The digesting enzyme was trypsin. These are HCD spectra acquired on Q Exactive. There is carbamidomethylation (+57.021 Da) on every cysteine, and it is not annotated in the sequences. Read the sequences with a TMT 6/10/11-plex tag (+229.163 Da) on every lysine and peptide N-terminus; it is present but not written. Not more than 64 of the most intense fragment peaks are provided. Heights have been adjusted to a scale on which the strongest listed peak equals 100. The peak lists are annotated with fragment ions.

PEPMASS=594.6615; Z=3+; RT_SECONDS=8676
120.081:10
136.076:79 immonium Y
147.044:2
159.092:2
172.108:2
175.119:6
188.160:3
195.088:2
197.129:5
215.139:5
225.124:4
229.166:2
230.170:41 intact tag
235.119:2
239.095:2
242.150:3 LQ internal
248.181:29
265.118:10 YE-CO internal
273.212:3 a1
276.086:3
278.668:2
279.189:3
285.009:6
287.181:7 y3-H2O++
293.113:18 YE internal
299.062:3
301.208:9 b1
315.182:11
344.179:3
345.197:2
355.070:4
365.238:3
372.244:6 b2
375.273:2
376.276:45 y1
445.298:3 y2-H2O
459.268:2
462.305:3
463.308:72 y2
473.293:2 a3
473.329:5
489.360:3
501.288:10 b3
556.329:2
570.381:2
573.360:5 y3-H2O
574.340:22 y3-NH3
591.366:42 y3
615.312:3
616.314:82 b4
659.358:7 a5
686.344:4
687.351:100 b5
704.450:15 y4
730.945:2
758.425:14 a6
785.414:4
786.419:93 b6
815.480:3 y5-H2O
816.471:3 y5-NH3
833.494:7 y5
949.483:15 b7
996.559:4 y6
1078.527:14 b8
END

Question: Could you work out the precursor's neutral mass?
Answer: Neutral mass = 3 × (m/z − 1.00728) = 1780.963 Da.

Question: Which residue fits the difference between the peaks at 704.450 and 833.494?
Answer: Observed difference: 129.044. Matching residue: glutamate (E). Residue mass: 129.043.

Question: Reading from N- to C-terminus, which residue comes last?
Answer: Residue: lysine (K).

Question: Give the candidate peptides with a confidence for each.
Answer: AAEDAVYELQSK (confidence 0.99)

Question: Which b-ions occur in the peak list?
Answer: b1, b2, b3, b4, b5, b6, b7 and b8.

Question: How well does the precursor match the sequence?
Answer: m/z (calc) = 594.6610; error = +0.8 ppm.

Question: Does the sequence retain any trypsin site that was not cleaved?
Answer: None were missed.

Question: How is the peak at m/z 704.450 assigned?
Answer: The ion observed at m/z 704.450 is y4. It represents the last 4 residues (LQSK), charge 1+.